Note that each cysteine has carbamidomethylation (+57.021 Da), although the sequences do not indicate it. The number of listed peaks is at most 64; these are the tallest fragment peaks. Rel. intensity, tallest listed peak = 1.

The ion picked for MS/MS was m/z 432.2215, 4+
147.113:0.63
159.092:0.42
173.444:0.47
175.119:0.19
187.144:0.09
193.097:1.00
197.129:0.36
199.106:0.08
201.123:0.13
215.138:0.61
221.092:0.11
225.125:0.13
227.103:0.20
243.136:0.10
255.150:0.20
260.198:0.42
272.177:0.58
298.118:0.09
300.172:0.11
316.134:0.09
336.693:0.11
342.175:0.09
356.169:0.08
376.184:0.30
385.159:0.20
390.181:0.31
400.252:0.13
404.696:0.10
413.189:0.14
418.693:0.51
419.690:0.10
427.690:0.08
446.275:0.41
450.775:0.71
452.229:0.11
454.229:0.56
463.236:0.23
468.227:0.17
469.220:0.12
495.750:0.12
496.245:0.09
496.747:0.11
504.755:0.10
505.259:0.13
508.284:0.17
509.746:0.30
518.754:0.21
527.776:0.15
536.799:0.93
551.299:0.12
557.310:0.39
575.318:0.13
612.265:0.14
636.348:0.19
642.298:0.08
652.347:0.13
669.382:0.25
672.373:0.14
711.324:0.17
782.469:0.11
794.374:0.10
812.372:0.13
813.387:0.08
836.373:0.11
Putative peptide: ELCKEHGVTPEWIK
Assignment confidence: firm
Elemental formula: C77H120N20O23S | Monoisotopic mass: 1724.8556 Da | Precursor error: +0.8 ppm | Share of listed intensity explained: 35% | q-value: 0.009 | Neutral mass: 1724.857 Da
Matched peaks:
y1 +K	147.113
y2 +I	260.198
y3 +W	446.275
y4 +E	575.318
y5 +P	672.373
y5++	336.693
b2 +EL	243.136
b7++	427.690
y4-H2O	557.310
b2-H2O	225.125
b3-H2O	385.159
b5-H2O	642.298
b6-H2O++	390.181
b7-H2O	836.373
b7-H2O++	418.693
b8-H2O++	468.227
b9-H2O++	518.754
a2	215.138
internal KEHG	452.229
immonium W	159.092

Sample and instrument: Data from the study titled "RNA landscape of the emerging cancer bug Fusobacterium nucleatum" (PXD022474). The sample was sourced from Fusobacterium nucleatum subsp. nucleatum ATCC 23726. Enzyme used for proteolysis: trypsin. The instrument was Orbitrap Fusion, and the fragmentation method was HCD.